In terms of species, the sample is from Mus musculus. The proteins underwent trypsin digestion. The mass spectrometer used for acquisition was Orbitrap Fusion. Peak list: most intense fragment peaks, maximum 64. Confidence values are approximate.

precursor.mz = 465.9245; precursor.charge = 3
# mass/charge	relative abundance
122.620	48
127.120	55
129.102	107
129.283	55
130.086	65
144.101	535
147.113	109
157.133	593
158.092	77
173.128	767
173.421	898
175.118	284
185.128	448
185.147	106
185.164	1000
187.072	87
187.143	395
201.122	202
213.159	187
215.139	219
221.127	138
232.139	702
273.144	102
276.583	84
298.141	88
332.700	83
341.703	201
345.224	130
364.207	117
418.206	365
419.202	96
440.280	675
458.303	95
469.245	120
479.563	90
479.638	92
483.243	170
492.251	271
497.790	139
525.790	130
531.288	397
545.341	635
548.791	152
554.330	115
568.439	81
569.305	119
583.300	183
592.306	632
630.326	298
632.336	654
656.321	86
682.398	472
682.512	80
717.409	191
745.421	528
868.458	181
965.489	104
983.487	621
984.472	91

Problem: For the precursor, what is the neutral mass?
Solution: The value is 1394.752 Da, the product of (m/z − 1.00728) and 3.

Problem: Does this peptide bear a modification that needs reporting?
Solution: Yes, report formylation on S5.

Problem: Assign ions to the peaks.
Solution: 185.164 = a2, 232.139 = y2, 545.341 = y5, 592.306 = y11 2+, 983.487 = y9, 682.398 = y6, 175.118 = y1, 492.251 = y9 2+, 341.703 = y6 2+, 213.159 = b2, 583.300 = y11-H2O 2+, 868.458 = y8, 483.243 = y9-H2O 2+, 548.791 = y10 2+, 345.224 = y3, 965.489 = y9-H2O, 458.303 = y4, 332.700 = y6-H2O 2+, 158.092 = y1-NH3

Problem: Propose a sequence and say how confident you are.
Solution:
1. VISLS(+27.99)GEHSIIGR (0.90)

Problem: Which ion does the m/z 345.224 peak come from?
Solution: The annotation at m/z 345.224 is y3, which stands for the last 3 residues (IGR), charge 1+.

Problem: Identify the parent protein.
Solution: Superoxide dismutase [Cu-Zn] (Sod1, P08228), residues 104 to 116.